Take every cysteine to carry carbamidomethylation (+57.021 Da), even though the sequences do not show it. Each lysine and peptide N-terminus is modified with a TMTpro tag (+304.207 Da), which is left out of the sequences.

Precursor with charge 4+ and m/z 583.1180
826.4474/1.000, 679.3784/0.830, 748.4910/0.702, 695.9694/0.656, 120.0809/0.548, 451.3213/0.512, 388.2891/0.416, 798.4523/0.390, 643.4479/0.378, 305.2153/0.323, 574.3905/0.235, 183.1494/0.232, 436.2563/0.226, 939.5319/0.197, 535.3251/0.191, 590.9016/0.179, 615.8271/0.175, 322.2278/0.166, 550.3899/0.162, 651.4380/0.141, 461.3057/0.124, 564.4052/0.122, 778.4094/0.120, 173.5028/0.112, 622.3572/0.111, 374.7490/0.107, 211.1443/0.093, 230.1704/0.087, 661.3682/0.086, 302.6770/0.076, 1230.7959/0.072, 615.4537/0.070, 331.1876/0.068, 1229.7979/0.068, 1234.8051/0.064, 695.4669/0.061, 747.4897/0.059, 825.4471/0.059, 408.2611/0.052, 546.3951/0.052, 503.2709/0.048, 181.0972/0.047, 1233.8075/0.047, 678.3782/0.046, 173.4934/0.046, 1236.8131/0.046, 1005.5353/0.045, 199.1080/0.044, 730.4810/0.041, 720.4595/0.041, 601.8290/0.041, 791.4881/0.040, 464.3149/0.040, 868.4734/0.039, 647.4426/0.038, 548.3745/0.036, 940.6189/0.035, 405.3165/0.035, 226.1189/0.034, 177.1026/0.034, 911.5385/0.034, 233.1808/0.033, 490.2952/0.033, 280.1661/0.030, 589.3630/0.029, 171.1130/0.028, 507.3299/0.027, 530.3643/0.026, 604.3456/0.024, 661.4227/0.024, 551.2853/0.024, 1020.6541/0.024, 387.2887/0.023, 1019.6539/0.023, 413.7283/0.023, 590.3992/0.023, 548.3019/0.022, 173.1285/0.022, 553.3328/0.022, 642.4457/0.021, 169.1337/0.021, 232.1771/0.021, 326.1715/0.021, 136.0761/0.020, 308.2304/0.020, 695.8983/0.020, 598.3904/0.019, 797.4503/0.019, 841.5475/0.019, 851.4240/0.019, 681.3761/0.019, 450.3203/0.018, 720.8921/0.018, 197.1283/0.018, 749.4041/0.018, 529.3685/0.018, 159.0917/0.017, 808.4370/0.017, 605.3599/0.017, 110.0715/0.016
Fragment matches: 120.0809 [Imm-F], 171.1130 [internal PT-CO], 181.0972 [internal PT-H2O], 183.1494 [internal IP-CO], 199.1080 [internal PT], 211.1443 [internal IP], 305.2153 [whole tag], 374.7490 [y4^2], 408.2611 [a1], 436.2563 [b1], 451.3213 [y1], 464.3149 [y7^3], 507.3299 [a2], 530.3643 [internal KP], 535.3251 [b2], 546.3951 [internal LK], 550.3899 [y2], 590.9016 [y5^2], 604.3456 [b3-H2O], 622.3572 [b3], 643.4479 [internal PLK], 647.4426 [y6^2], 651.4380 [y3], 661.3682 [b4-H2O], 679.3784 [b4], 695.9694 [y7^2], 730.4810 [y4-H2O], 748.4910 [y4], 791.4881 [b9^2], 798.4523 [a5], 808.4370 [b5-H2O], 826.4474 [b5], 841.5475 [internal PLKPT], 911.5385 [a6], 939.5319 [b6], 940.6189 [internal PLKPTV]
Putative IDs:
* MVSGFIPLKPTVK [99%]
Molecular formula: C91[13C]21H188N18[15N]6O25S | Calculated monoisotopic mass: 2328.4425 Da | Intensity explained: 69% | Bond coverage: 12 of 12 | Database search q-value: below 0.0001 | Order not shown by the fragments: none

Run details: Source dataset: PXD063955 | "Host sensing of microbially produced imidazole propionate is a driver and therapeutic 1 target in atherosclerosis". Organism(s): Mus musculus. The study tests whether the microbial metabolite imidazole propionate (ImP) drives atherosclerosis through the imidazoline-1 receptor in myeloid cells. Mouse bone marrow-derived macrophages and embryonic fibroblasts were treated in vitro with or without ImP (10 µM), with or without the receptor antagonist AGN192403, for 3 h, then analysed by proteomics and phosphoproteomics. Digestion: trypsin. Measured on Orbitrap Fusion (HCD).